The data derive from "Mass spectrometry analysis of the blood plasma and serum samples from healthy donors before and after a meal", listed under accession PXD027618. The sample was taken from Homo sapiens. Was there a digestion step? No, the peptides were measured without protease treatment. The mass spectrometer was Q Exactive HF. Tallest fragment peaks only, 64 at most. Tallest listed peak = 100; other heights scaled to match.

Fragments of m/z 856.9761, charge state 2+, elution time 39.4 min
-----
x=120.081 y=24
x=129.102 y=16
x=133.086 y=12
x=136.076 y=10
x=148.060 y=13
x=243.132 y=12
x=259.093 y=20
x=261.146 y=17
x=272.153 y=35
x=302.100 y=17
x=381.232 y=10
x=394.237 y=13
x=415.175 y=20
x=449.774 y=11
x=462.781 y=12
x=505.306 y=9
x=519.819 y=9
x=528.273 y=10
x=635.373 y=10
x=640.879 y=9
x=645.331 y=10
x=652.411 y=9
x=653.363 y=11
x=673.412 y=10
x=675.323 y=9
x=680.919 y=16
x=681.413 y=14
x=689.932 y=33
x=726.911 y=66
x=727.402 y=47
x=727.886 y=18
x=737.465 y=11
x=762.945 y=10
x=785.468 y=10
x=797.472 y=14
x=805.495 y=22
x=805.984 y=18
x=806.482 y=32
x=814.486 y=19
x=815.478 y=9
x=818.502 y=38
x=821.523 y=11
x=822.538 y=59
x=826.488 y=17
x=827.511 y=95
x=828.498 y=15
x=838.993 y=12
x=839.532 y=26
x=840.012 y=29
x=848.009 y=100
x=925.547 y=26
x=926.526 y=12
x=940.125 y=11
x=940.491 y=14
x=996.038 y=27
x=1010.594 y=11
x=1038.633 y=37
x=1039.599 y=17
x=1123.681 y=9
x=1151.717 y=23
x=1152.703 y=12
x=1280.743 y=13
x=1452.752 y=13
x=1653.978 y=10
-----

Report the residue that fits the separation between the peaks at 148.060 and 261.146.
Difference 113.086, in line with leucine or isoleucine (L/I) (residue mass 113.084).

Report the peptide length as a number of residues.
Its length is 15 residues.

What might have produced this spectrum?
EEVARKLVIIEGDLE
Probability correct: 0.99

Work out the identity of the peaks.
[(148.060, "y1"), (261.146, "y2"), (675.323, "y6"), (259.093, "b2"), (826.488, "b7"), (925.547, "b8"), (1038.633, "b9"), (519.819, "b9²⁺"), (1151.717, "b10"), (1280.743, "b11"), (640.879, "b11²⁺"), (726.911, "b13²⁺"), (243.132, "y2-H2O"), (415.175, "y4-H2O"), (302.100, "int(EGD)")]

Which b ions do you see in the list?
b2, b7, b8, b9, b10, b11 and b13.